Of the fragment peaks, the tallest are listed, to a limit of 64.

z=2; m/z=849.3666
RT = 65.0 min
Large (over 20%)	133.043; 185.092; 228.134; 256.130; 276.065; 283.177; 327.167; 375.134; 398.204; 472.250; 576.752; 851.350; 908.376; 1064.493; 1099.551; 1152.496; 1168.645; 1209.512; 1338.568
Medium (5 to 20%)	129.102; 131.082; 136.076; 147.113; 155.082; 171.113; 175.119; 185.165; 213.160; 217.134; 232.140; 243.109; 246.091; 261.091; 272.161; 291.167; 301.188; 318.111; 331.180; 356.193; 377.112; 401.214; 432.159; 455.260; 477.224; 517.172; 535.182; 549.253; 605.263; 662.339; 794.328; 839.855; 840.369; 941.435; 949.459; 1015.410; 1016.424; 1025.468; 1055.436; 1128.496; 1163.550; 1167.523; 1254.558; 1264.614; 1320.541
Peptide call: SAC[+57.0215]DTVDTWLDDTAK
Confidence: 0.90
PTMs: carbamidomethylation on C3
Calculated mass: 1696.7250 Da
Mass error: -3.8 ppm
Matched intensity: 17%
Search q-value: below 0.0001
Precursor neutral mass: 1696.719 Da
Residues whose order the peaks leave open: S1-D4, T8-W9, D11-A14
Fragment assignments: 147.113 -> y1+; 549.253 -> y5+; 662.339 -> y6+; 949.459 -> y8+; 1064.493 -> y9+; 1163.550 -> y10+; 1264.614 -> y11+; 535.182 -> b5+; 129.102 -> y1-H2O+; 301.188 -> y3-H2O+; 517.172 -> b5-H2O+; 131.082 -> a2+; 840.369 -> precursor-H2O++; 133.043 -> Imm-C(cam)

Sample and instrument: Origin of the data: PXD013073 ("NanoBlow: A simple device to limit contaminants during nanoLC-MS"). The sample derives from Mus musculus. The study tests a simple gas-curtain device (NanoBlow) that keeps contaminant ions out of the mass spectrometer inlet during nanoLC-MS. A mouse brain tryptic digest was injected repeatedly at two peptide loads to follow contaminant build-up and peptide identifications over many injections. Conditions of this sample: material: brain tryptic digest; dose: 100 ng peptide injected. Enzyme used for proteolysis: trypsin. Note that the data were acquired on Q Exactive with HCD fragmentation.